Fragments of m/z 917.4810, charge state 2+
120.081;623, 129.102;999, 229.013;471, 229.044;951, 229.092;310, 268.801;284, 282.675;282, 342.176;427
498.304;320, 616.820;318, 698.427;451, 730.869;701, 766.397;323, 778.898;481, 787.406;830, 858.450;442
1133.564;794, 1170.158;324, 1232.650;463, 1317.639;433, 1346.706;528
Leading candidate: KQIQSLC(+57.02)FQVNNLLE
Chance of being right: 99%
Other candidates: none found
Modified residues: carbamidomethylation on C7; Molecular formula: C80H132N22O25S; Monoisotopic mass: 1832.9455 Da; Precursor mass error: +1.1 ppm; Explained intensity: 62%; From protein: COP9 signalosome complex subunit 4 (COPS4, Q9BT78); Protein positions: 372-386; Taxon: Homo sapiens; Measured neutral mass: 1832.947 Da
Assignments:
120.081: immonium F
229.092: NN internal
342.176: QVN internal
498.304: b4
616.820: b10 2+
698.427: b6
730.869: b12 2+
778.898: b13-NH3 2+
787.406: b13 2+
858.450: b7
1133.564: b9
1232.650: b10
1346.706: b11

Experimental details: The sample material stems from Homo sapiens. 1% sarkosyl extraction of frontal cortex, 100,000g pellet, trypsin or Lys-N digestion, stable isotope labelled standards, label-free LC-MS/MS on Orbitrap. The sample: material: frontal cortex; clinical group: Alzheimer's disease. Proteins were proteolysed with Lys-N. Tandem mass spectra were obtained on Orbitrap Eclipse by means of HCD fragmentation.